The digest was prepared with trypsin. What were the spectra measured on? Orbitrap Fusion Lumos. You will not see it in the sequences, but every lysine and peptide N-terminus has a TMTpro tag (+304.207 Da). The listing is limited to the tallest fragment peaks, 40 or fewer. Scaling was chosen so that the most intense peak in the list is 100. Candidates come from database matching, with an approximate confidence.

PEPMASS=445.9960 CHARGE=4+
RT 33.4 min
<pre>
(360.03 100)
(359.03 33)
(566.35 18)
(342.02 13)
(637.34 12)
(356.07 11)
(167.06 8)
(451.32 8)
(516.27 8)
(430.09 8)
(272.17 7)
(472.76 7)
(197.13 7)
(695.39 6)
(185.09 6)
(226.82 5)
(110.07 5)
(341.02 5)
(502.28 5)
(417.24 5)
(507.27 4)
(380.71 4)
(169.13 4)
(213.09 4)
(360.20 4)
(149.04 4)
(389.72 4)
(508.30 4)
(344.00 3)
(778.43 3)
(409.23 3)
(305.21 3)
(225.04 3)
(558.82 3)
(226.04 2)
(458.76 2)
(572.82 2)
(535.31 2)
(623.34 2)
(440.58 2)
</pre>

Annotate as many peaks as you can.
y2 +PR 272.17
y3 +H 409.23
y4 +V 508.30
y5 +E 637.34
b3++ +REE 360.20
b5++ +PQ 472.76
b6++ +S 516.27
b7++ +I 572.82
b6-H2O++ 507.27
Imm-H 110.07
cleaved tag 305.21

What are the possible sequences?
REEPQSIEVHPR
Probability correct: 0.99